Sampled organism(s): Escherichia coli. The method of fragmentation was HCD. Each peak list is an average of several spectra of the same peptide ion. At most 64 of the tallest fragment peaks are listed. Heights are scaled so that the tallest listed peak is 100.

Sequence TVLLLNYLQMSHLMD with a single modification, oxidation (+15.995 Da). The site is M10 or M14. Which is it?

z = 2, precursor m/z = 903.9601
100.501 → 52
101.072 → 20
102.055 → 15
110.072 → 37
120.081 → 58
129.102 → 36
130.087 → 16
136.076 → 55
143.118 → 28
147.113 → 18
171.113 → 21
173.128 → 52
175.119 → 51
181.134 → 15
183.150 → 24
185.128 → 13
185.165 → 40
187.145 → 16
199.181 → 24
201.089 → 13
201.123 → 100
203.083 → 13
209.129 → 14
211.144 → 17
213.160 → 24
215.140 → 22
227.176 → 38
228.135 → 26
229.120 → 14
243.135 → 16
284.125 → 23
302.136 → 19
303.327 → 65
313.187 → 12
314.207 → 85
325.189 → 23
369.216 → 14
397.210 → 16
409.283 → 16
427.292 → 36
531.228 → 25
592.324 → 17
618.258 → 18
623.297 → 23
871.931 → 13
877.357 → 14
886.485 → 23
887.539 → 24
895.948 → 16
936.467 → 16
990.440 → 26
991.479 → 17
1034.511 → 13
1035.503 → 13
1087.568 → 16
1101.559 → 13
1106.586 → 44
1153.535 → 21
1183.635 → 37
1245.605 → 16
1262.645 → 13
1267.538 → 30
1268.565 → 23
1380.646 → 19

Site = M14; peptide = TVLLLNYLQMSHLM(+15.99)D. Supporting ion data: y4 at 531.228 and y5 at 618.258. Fit: M14, not M10.

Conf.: 0.95
Peak labels: y4 = 531.228; y5 = 618.258; y7 = 877.357; y8 = 990.440; y10 = 1267.538; y11 = 1380.646; b2 = 201.123; b3 = 314.207; b4 = 427.292; b4-H2O = 409.283; a2 = 173.128; imm Q = 101.072; imm H = 110.072; imm Y = 136.076